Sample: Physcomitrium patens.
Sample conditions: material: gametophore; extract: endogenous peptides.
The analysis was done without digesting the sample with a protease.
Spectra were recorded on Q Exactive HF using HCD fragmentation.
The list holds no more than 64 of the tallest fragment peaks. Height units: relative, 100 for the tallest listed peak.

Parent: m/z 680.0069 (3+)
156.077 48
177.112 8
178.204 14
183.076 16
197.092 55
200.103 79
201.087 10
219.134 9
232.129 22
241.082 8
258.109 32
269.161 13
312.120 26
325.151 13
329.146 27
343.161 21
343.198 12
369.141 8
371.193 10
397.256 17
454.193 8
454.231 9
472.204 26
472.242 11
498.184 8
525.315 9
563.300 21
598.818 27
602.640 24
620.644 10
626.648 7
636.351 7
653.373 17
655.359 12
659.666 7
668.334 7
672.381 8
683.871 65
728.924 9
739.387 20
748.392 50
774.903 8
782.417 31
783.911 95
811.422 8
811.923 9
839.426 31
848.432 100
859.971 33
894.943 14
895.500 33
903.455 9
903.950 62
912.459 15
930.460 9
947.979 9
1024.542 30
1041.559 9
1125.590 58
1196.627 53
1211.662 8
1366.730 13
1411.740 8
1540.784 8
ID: [Acetyl]-TAQEAEGLATELEQQKLH
Match confidence: 99%
Other contenders: n/a
Mods: acetylation on the N-terminus
Chemical formula: C86H140N24O33
Calculated monoisotopic mass: 2037.0015 Da
Cleavages seen: 17 of 17
Taxon: Physcomitrium patens
Explained peaks:
156.08 → y1 +H
269.16 → y2 +L
397.26 → y3 +K
525.32 → y4 +Q
653.37 → y5 +Q
782.42 → y6 +E
895.50 → y7 +L
1024.54 → y8 +E
1125.59 → y9 +T
563.30 → y9 2+
1196.63 → y10 +A
598.82 → y10 2+
655.36 → y11 2+ +L
1366.73 → y12 +G
683.87 → y12 2+
748.39 → y13 2+ +E
783.91 → y14 2+ +A
848.43 → y15 2+ +E
912.46 → y16 2+ +Q
947.98 → y17 2+ +A
343.16 → b3 +[Acetyl]-TAQ
472.20 → b4 +E
636.35 → y5-NH3
739.39 → y13-H2O 2+
774.90 → y14-H2O 2+
839.43 → y15-H2O 2+
903.46 → y16-H2O 2+
903.95 → y16-NH3 2+
197.09 → b2-H2O
325.15 → b3-H2O
454.19 → b4-H2O
183.08 → internal-EA-H2O
200.10 → internal-AQ
201.09 → internal-EA
258.11 → internal-QE
329.15 → internal-AQE
343.20 → internal-GLAT
371.19 → internal-LEQ